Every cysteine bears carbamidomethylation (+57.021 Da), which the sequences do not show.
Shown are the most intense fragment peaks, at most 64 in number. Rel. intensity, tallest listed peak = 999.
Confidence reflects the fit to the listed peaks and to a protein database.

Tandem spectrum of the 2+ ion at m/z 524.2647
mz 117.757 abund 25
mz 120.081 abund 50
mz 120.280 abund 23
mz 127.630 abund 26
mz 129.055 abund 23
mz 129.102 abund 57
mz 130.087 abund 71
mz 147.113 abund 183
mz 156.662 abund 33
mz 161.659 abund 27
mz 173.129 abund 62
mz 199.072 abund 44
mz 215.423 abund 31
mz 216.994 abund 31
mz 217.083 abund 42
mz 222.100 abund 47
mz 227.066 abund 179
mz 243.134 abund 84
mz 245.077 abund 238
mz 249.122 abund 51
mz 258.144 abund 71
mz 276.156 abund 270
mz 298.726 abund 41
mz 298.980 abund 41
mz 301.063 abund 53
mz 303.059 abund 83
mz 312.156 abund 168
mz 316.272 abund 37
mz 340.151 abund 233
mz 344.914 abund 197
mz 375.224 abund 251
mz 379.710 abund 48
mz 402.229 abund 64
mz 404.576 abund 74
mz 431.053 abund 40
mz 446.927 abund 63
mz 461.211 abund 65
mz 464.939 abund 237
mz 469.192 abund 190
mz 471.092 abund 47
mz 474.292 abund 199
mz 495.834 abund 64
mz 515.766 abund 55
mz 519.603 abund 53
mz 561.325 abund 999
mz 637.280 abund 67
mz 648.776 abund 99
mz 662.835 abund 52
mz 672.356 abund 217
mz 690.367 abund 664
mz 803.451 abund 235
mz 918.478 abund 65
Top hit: EDLESVVQ[Deamidated]K (near certain)
Modifications: deamidation on Q8 | Chemical formula: C44H74N10O19 | Calculated mass: 1046.5132 Da | Backbone bonds with an ion: 8 of 8 | Source protein: Rab proteins geranylgeranyltransferase component A 1 (CHM, P24386) | Position in protein: 518-526 | Precursor neutral mass: 1046.515 Da | Residues whose order the peaks leave open: none
Assignments:
y1-H2O 129.102
y1-NH3 130.087
y1 147.113
a2 217.083
b2-H2O 227.066
LE internal 243.134
b2 245.077
y2-H2O 258.144
y2 276.156
b3-H2O 340.151
y3 375.224
y7++ 402.229
b4-H2O 469.192
y4 474.292
y5 561.325
y6-H2O 672.356
y6 690.367
y7 803.451
y8 918.478

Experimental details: The origin of the sample is Homo sapiens. Cleavage enzyme: trypsin. Precursors were fragmented using HCD.